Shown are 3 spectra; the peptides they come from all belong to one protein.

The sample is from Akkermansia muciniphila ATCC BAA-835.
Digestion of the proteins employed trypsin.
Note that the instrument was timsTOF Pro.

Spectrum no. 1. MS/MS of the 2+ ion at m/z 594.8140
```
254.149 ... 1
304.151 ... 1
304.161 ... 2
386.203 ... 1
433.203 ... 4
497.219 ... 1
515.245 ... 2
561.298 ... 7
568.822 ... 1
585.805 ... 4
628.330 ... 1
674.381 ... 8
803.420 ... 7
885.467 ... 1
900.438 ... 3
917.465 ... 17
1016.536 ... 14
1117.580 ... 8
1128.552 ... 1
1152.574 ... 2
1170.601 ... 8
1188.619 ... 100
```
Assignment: ATVNELKEER
How sure: very strong, 99%
Peak assignments:
b3-H2O	254.149
y2	304.161
b4	386.203
y3	433.203
b5	515.245
y4	561.298
precursor-H2O 2+	585.805
b6	628.330
y5	674.381
y6	803.420
b8	885.467
y7-NH3	900.438
y7	917.465
y8	1016.536
y9	1117.580
precursor	1188.619

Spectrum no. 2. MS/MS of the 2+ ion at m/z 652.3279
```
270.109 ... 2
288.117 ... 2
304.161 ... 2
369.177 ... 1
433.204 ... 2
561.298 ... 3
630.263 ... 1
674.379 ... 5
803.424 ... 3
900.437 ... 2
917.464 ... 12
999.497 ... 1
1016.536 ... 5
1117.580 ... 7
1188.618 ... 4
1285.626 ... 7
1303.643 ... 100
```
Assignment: DATVNELKEER
How sure: very strong, 99%
Peak assignments:
b3-H2O	270.109
b3	288.117
y2	304.161
b4-H2O	369.177
y3	433.204
y4	561.298
b6	630.263
y5	674.379
y6	803.424
y7-NH3	900.437
y7	917.464
y8-NH3	999.497
y8	1016.536
y9	1117.580
y10	1188.618
precursor	1303.643

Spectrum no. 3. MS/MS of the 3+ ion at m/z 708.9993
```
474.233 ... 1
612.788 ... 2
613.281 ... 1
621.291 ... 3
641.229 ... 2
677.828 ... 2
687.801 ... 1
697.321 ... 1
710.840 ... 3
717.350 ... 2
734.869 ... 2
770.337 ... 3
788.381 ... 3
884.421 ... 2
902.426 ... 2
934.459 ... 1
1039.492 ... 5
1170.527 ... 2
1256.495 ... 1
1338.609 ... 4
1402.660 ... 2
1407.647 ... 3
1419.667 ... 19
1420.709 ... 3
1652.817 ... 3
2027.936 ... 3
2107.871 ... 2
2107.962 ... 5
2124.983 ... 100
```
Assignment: PC(cam)NTNALIAMHNASGVPSDR
How sure: very strong, 99%
Peak assignments:
y4	474.233
y12 2+	621.291
b6-NH3	641.229
y13 2+	677.828
y7	717.350
y8	788.381
b8	884.421
y9	902.426
y18 2+	934.459
y10	1039.492
y11	1170.527
y16	1652.817
y19	2027.936
precursor	2124.983

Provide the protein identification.
Malate dehydrogenase (mdh, B2UKY5).

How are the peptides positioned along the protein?
PCNTNALIAMHNASGVPSDR (132-151), DATVNELKEER (310-320), ATVNELKEER (311-320).

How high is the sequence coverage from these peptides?
31 of 329 residues; coverage 9%.